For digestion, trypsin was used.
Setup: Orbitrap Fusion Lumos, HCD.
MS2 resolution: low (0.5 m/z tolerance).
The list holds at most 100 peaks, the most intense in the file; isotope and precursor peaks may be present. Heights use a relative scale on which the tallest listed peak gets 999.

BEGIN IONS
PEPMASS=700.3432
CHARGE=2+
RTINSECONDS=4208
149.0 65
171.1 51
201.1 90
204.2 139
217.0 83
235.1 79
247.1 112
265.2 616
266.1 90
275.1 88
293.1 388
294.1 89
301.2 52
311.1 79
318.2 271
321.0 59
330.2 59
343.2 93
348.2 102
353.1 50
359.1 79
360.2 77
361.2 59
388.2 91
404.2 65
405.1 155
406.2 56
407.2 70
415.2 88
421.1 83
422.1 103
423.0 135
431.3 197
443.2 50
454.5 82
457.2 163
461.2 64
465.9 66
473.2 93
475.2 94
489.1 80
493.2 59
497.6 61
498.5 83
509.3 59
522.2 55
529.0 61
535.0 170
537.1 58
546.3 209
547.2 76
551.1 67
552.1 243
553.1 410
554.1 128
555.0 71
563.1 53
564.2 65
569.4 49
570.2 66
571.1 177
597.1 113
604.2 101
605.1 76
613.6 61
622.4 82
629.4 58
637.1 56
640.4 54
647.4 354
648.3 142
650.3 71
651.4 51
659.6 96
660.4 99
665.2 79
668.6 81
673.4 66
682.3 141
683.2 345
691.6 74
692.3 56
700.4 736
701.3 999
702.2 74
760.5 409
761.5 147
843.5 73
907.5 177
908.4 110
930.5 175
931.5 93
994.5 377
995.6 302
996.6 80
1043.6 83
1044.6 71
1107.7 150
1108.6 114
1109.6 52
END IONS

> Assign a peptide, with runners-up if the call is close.
  EYLSM[+15.9949]LTDINGK | very strong, 99%

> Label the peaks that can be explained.
- y2, 204.2
- a2, 265.2
- b2-18, 275.1
- b2, 293.1
- y3-17, 301.2
- y3, 318.2
- b3-18, 388.2
- b3, 406.2
- y4, 431.3
- b4-18, 475.2
- b4, 493.2
- y5, 546.3
- y5 isotope, 547.2
- b5, 640.4
- y6, 647.4
- y6 isotope, 648.3
- p-18^2+, 691.6
- y7, 760.5
- y7 isotope, 761.5
- y8, 907.5
- y8 isotope, 908.4
- y9, 994.5
- y9 isotope, 995.6
- y10, 1107.7
- y10 isotope, 1108.6

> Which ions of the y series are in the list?
y2, y3, y4, y5, y6, y7, y8, y9 and y10.

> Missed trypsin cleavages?
Count: 0.